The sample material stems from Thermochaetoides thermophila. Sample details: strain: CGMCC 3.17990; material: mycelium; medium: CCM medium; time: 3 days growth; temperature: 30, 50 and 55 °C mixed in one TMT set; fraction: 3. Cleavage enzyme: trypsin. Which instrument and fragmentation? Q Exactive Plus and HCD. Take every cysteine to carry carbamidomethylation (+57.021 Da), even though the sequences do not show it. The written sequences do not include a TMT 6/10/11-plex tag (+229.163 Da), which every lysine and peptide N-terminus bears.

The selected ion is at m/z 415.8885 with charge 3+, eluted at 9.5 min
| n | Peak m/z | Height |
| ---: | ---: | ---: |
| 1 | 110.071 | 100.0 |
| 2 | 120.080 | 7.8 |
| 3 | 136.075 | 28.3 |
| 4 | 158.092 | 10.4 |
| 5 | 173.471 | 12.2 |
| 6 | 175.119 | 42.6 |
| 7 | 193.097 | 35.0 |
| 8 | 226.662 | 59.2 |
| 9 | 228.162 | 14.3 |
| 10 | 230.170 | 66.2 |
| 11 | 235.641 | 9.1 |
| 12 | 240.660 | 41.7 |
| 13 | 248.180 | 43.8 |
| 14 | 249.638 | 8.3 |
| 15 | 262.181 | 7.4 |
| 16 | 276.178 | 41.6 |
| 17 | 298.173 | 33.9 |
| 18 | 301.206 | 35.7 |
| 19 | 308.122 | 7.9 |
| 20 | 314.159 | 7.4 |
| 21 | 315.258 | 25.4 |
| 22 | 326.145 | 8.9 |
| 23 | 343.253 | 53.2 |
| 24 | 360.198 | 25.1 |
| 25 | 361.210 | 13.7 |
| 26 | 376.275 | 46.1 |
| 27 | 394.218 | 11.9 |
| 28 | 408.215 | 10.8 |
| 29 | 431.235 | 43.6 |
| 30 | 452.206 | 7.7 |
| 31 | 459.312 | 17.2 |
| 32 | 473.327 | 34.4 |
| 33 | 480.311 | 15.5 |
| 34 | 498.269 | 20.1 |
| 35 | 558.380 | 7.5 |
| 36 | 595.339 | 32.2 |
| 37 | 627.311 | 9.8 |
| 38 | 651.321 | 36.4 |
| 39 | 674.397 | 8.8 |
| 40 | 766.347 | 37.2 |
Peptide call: no confident match
Neutral mass: 1244.644 Da